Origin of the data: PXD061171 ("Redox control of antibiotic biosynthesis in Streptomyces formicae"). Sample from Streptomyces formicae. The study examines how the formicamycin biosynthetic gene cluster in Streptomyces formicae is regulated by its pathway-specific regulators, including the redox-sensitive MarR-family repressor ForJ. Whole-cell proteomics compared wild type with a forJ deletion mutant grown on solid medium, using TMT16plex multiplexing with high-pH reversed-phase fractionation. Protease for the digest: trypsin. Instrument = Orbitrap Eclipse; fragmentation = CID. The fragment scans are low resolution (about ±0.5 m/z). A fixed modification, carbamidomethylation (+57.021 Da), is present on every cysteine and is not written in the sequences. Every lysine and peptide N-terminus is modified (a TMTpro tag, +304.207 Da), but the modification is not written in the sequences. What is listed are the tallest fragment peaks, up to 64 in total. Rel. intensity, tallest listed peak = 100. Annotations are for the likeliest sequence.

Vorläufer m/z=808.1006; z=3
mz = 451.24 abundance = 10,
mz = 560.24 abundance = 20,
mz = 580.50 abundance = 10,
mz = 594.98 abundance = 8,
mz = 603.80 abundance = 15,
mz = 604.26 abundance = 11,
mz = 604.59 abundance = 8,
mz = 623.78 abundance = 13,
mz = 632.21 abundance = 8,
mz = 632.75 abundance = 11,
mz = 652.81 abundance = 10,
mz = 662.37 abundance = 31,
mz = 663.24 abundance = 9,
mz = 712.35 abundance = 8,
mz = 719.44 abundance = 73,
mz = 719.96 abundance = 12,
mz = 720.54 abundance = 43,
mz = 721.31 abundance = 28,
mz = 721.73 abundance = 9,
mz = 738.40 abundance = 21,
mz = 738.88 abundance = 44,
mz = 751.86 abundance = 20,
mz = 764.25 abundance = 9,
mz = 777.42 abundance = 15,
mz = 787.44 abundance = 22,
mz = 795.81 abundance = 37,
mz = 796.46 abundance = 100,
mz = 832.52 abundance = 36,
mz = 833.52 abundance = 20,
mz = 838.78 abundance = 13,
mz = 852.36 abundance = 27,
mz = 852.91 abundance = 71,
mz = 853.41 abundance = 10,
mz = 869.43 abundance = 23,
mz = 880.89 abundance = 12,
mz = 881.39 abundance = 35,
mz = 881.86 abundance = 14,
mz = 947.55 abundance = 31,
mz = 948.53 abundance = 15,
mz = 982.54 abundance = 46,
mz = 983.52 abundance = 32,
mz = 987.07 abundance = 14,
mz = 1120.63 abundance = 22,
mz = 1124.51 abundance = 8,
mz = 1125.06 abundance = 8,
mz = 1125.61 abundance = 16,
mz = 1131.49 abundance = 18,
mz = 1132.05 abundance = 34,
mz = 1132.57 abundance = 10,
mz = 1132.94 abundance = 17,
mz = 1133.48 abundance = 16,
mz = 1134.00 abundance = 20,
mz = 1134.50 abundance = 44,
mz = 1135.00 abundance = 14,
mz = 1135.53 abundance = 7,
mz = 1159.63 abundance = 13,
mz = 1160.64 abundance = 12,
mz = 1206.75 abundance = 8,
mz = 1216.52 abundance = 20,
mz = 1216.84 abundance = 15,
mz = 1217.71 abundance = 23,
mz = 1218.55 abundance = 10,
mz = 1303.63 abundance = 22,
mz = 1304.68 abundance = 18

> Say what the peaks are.
451.24,y1+
560.24,b7++
580.50,y8++
594.98,b8-H2O++
603.80,b8++
632.21,b9++
662.37,y3+
663.24,y3+ M+1
719.44,y4+
738.40,b11++
777.42,y12++
795.81,b12++
832.52,y5+
833.52,y5+ M+1
852.91,b13++
869.43,b5+
881.39,b14++
947.55,y6+
948.53,y6+ M+1
982.54,b6+
983.52,b6+ M+1
1159.63,y8+
1160.64,y8+ M+1
1206.75,b8+
1216.52,y9+
1303.63,y10+
1304.68,y10+ M+1

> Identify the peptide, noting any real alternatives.
- YSNTVLHSGPDDIGPNK [0.99]

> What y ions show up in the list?
y1, y3, y4, y5, y6, y8, y9, y10 and y12.

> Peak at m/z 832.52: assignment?
The m/z 832.52 peak is y5+, meaning the last 5 residues (IGPNK), charge 1+.